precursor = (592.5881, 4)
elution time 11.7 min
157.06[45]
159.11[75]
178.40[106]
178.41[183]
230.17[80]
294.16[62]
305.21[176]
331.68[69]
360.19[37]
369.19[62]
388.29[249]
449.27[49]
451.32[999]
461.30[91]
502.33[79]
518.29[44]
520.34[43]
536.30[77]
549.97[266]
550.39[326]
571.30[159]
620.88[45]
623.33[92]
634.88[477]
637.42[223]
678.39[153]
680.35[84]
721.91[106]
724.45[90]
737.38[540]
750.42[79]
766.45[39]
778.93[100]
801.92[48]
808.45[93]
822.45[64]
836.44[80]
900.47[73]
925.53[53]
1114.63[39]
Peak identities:
- 305.21: tag ion
- 449.27: b2
- 451.32: y1
- 502.33: K(+304.21)S-18 internal
- 518.29: b3-18
- 520.34: K(+304.21)S internal
- 536.30: b3
- 550.39: y2
- 623.33: b4
- 634.88: b8^2
- 637.42: y3
- 678.39: b9^2
- 680.35: b5
- 721.91: b10^2
- 724.45: y4
- 737.38: b6
- 750.42: b11^2
- 766.45: y10^2
- 778.93: b12^2
- 808.45: a7
- 822.45: b13^2
- 836.44: b7
- 900.47: b15-18^2
- 925.53: y7
Best hit: (+304.21)-GSSSGGVK(+304.21)SSGGSSSVK(+304.21) - 0.99
Mods: a TMTpro tag on the N-terminus, a TMTpro tag on K8 and a TMTpro tag on K17
Molecular formula: C80[13C]21H174N22[15N]6O35
Theoretical neutral mass: 2366.3223 Da
Mass error: +0.4 ppm
Bond coverage: 15 of 16
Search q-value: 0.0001
Precursor neutral mass: 2366.323 Da

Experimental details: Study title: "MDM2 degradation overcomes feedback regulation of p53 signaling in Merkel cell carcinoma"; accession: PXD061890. Sample from Homo sapiens. Proteins were proteolysed with trypsin. Instrument: Orbitrap Fusion Lumos; fragmentation: HCD.